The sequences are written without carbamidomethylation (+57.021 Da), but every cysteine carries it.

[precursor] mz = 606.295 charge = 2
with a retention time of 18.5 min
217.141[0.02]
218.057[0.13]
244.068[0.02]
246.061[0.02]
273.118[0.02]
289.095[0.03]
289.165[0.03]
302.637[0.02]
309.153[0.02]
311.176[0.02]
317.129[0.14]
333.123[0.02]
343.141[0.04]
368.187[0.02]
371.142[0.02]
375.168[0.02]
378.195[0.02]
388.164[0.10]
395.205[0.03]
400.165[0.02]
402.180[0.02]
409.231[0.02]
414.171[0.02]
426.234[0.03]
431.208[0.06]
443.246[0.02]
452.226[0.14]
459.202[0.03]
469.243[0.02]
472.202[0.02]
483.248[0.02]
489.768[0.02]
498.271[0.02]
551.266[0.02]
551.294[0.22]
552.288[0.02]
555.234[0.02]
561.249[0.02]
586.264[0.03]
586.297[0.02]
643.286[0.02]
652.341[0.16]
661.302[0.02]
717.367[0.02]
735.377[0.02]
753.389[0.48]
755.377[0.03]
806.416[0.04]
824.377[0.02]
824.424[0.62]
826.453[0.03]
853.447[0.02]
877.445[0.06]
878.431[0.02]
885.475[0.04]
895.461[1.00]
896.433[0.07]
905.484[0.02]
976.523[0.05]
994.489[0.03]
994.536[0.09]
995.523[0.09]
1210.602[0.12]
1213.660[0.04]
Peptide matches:
1. GCVAATTVYNR (prob. 99%)
PTMs: only the fixed ones
Molecular formula: C50H82N16O17S
Calculated mass: 1210.5765 Da
Share of listed intensity explained: 75%
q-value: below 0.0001
Measured neutral mass: 1210.575 Da
Explained peaks:
  289.165 y2+
  452.226 y3+
  551.294 y4+
  652.341 y5+
  753.389 y6+
  824.424 y7+
  895.461 y8+
  994.536 y9+
  218.057 b2+
  317.129 b3+
  388.164 b4+
  459.202 b5+
  661.302 b7+
  735.377 y6-H2O+
  806.416 y7-H2O+
  877.445 y8-H2O+
  878.431 y8-NH3+
  976.523 y9-H2O+
  643.286 b7-H2O+
  431.208 a5+
  402.180 int. CVAA

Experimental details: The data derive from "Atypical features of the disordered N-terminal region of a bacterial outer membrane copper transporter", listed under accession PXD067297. The biological material was derived from Caulobacter vibrioides NA1000. Conditions of this sample: strain: NA1000; medium: PYE. The protein sample was treated with trypsin for digestion. Data acquired on timsTOF Pro.